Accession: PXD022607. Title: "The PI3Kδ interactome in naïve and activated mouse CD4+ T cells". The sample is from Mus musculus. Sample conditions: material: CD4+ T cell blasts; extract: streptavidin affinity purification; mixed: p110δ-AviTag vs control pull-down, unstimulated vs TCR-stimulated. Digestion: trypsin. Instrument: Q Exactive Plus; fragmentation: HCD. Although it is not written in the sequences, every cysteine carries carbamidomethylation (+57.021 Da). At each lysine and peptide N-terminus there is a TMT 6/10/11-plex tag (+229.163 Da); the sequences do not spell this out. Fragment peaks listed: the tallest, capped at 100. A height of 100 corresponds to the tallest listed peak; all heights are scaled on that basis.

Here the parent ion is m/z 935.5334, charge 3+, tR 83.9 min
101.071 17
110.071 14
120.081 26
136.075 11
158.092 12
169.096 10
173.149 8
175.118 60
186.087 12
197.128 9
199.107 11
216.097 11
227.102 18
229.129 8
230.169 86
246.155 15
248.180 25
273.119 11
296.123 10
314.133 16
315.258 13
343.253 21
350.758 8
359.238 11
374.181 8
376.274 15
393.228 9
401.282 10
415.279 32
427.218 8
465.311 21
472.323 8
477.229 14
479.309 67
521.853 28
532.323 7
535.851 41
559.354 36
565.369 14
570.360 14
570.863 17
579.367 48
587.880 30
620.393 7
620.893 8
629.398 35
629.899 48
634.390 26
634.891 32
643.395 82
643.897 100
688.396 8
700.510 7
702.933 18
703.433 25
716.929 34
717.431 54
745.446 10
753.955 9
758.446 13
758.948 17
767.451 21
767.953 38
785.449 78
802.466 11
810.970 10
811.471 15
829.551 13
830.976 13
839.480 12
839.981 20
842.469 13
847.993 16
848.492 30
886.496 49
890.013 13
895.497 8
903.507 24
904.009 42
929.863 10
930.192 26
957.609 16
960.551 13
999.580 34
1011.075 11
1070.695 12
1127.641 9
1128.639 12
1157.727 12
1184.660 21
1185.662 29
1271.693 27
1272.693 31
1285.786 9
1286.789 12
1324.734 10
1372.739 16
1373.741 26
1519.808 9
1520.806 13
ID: LKEQLSQFTSGQITPESLLAR
Est. probability: 0.99
Molecular formula: C119[13C]8H212N30[15N]2O38
Monoisotopic mass: 2803.5849 Da
Error: -2.3 ppm
Share of listed intensity explained: 75%
Backbone bonds with an ion: 20 of 20
Protein match: Kinesin-like protein KIF15 (Kif15, Q6P9L6)
Location: 387-407
Protein's organism: Mus musculus
Measured neutral mass: 2803.578 Da
Residues the ladder does not order: none
Identified fragments:
- immonium Q, 101.071
- immonium F, 120.081
- y1-NH3, 158.092
- y1, 175.118
- int GQ, 186.087
- int TP, 199.107
- int SQ, 216.097
- int PE, 227.102
- y2-NH3, 229.129
- tag ion, 230.169
- y2, 246.155
- int SGQ, 273.119
- int PES-H2O, 296.123
- int PES, 314.133
- a1, 315.258
- b1, 343.253
- b2++, 350.758
- y3, 359.238
- y7++, 393.228
- b3++, 415.279
- int PESL, 427.218
- y4, 472.323
- b4++, 479.309
- b5++, 535.851
- y5, 559.354
- b6-H2O++, 570.360
- b6-H2O++ 13C, 570.863
- b6++, 579.367
- b7-H2O++, 634.390
- b7-H2O++ 13C, 634.891
- b7++, 643.395
- b7++ 13C, 643.897
- y6, 688.396
- b2, 700.510
- b8++, 716.929
- b8++ 13C, 717.431
- b9-H2O++, 758.446
- b9-H2O++ 13C, 758.948
- b9++, 767.451
- b9++ 13C, 767.953
- y7, 785.449
- b10++, 810.970
- b10++ 13C, 811.471
- b3, 829.551
- b11++, 839.480
- b11++ 13C, 839.981
- y8, 886.496
- b12++, 903.507
- b12++ 13C, 904.009
- prec-NH3+++, 929.863
- prec-NH3+++ 13C, 930.192
- b4, 957.609
- y9, 999.580
- b5, 1070.695
- y10, 1127.641
- y10 13C, 1128.639
- b6, 1157.727
- y11, 1184.660
- y11 13C, 1185.662
- y12, 1271.693
- y12 13C, 1272.693
- b7, 1285.786
- b7 13C, 1286.789
- y13, 1372.739
- y14, 1519.808
- y14 13C, 1520.806